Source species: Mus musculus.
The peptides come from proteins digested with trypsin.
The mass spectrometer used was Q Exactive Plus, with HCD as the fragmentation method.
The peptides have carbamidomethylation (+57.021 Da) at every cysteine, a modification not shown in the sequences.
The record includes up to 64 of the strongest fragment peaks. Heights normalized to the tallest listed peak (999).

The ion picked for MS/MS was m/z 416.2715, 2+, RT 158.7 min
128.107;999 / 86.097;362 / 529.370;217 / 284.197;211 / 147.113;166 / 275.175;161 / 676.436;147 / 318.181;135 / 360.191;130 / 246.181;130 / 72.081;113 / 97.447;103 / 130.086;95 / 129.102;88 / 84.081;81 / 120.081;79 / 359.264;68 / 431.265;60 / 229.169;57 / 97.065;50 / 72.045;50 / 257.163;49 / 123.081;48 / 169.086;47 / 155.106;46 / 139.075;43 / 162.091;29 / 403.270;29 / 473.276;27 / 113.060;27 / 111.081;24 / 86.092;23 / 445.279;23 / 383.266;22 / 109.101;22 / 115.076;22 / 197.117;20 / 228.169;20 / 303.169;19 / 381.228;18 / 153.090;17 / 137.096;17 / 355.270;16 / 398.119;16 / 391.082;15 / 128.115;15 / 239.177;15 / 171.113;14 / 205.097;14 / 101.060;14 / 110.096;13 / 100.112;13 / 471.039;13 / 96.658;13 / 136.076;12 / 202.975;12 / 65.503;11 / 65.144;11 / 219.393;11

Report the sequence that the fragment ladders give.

Precursor (2+) at m/z 416.2715: neutral mass 830.528 Da.

For the y series, read from the C-terminus and start from water plus a proton (19.018):
y1 147.113: +128.095 = K
y2 246.181: +99.068 = V
y3 359.264: +113.083 = L/I
y5 529.370: +170.106 = perhaps A + V, or G + L/I (order unknown)
y6 676.436: +147.066 = F
MH+ - last y ion: 155.10 = L/I with the terminal +42.01

Take a proton (1.007) as the start and read the b series from the N-terminus:
b(n) 303.169: +302.162 = unidentified residues
b(n) 360.191: +57.022 = G
b(n) 473.276: +113.085 = L/I
From the final b ion to the full peptide (MH+, water subtracted): 340.25 = unidentified residues

With a calculated mass of 830.527 Da, (+42.01)-LFGLLVK is the matched peptide. The masses do not tell L from I, so that choice is not read from the ladders.

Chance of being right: 90%
Peak labels: a1 at 128.107, imm. L/I at 86.097, y5 at 529.370, int. GLL at 284.197, y1 at 147.113, a2 at 275.175, y6 at 676.436, int. FGL at 318.181, b3 at 360.191, y2 at 246.181, imm. V at 72.081, y1-NH3 at 130.086, y1-H2O at 129.102, imm. K-NH3 at 84.081, imm. F at 120.081, y3 at 359.264, int. FGLL at 431.265, b4 at 473.276, a4 at 445.279, int. GLLV at 383.266, y2-H2O at 228.169, b2 at 303.169, int. GL at 171.113, int. FG at 205.097